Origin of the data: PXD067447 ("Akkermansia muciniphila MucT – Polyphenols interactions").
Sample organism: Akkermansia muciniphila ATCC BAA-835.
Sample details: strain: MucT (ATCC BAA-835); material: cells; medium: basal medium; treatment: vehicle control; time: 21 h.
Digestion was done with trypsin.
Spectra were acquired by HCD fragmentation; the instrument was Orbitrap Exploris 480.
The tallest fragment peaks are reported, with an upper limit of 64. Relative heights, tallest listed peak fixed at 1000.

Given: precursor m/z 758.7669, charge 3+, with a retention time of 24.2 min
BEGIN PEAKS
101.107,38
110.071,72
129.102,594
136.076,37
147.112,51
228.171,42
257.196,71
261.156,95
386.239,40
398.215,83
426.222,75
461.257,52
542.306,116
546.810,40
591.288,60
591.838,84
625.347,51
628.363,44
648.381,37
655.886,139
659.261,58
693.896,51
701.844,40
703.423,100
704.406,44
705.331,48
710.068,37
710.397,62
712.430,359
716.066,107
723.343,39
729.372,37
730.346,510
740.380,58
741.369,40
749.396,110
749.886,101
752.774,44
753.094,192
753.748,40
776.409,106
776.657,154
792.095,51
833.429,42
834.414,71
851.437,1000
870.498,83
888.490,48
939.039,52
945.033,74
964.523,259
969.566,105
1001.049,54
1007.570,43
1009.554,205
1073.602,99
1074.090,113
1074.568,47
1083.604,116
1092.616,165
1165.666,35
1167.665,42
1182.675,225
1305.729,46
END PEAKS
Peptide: KKELEELVNVKIPENLHNK
How sure: 99%
Mods: none | Molecular formula: C101H172N28O31 | Calculated mass: 2273.2743 Da | Precursor mass error: +2.0 ppm | Bond coverage: 15 of 18 | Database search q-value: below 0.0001 | From protein: GreA/GreB family elongation factor (Amuc_0531, B2UNZ9) | Location: 470-488 | Species: Akkermansia muciniphila | Measured neutral mass: 2273.279 Da
Peak labels: a1 at 101.107 | H immonium at 110.071 | b2++ at 129.102 | y1 at 147.112 | internal VK at 228.171 | b2 at 257.196 | y2 at 261.156 | b3 at 386.239 | y3 at 398.215 | y7++ at 426.222 | b9++ at 542.306 | y9++ at 546.810 | internal PENLH at 591.288 | b10++ at 591.838 | y5 at 625.347 | b5 at 628.363 | b11++ at 655.886 | y12-H2O++ at 693.896 | b12-H2O++ at 703.423 | internal PENLHN at 705.331 | b12++ at 712.430 | y18+++ at 716.066 | b6-NH3 at 740.380 | parent-NH3+++ at 753.094 | y7-H2O at 833.429 | y7-NH3 at 834.414 | y7 at 851.437 | b7 at 870.498 | y15++ at 888.490 | b16++ at 939.039 | y16++ at 945.033 | y8 at 964.523 | b8 at 969.566 | y17-NH3++ at 1001.049 | b17++ at 1007.570 | y17++ at 1009.554 | y18++ at 1073.602 | b9 at 1083.604 | y9 at 1092.616 | b10 at 1182.675 | y11 at 1305.729